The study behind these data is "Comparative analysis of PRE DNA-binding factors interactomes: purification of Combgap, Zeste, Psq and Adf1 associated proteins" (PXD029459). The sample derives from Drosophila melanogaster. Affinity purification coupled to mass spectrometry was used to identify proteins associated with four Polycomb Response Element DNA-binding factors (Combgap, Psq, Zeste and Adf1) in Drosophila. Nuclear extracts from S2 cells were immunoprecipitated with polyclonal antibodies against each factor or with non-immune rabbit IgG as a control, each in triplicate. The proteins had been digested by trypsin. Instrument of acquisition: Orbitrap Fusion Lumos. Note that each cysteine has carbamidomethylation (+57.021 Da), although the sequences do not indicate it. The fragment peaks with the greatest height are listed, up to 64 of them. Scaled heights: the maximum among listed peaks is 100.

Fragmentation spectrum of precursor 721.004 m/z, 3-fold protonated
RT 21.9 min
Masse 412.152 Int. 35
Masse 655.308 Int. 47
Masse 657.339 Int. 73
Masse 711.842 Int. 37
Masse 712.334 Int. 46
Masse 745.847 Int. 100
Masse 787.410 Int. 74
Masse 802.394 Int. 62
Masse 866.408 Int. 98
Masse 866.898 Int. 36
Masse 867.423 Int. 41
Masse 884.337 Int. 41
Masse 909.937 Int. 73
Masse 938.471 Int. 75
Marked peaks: b7-H2O at 412.152; y15(2+) at 745.847; y7 at 787.410; y16(2+) at 802.394; y18(2+) at 866.408; y19(2+) at 909.937
Assignment: GGGGGGSGALSDGDGSGKPLVDSEK, probability 60%
Measured neutral mass: 2159.990 Da